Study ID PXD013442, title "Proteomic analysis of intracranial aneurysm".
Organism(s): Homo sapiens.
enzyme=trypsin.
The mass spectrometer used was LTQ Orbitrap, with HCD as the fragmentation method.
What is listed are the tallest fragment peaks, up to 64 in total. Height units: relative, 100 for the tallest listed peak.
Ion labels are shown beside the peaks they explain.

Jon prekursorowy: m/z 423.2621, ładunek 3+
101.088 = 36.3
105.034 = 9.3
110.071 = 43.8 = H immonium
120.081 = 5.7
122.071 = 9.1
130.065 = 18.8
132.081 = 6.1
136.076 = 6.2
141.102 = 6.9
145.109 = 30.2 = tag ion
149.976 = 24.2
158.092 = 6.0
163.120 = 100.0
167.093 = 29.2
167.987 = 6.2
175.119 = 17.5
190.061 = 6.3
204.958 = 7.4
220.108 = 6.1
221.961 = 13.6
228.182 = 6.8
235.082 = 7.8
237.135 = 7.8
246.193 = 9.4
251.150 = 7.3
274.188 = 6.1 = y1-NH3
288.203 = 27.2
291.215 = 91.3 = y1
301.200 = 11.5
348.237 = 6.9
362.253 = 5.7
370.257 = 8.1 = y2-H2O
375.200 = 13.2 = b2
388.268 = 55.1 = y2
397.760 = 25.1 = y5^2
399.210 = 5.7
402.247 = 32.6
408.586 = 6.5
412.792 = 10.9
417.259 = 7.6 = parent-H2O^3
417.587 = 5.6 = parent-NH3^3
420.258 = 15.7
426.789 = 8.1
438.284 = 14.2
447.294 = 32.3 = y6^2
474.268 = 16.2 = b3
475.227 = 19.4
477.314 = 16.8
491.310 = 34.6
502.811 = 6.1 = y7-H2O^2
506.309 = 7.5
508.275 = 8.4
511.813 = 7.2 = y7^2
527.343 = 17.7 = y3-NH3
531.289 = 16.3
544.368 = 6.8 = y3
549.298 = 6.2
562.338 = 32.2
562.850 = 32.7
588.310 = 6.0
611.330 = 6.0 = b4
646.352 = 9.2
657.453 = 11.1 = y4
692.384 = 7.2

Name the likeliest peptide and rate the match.
[+144.1021]-TEVHIRPK[+144.1021], confident

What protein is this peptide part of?
Cytosol aminopeptidase (LAP3, P28838), residues 230 to 237.

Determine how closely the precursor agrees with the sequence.
Referenced to the computed m/z of 423.2623, the error is -0.6 ppm.

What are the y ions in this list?
y1, y2, y3, y4, y5, y6 and y7.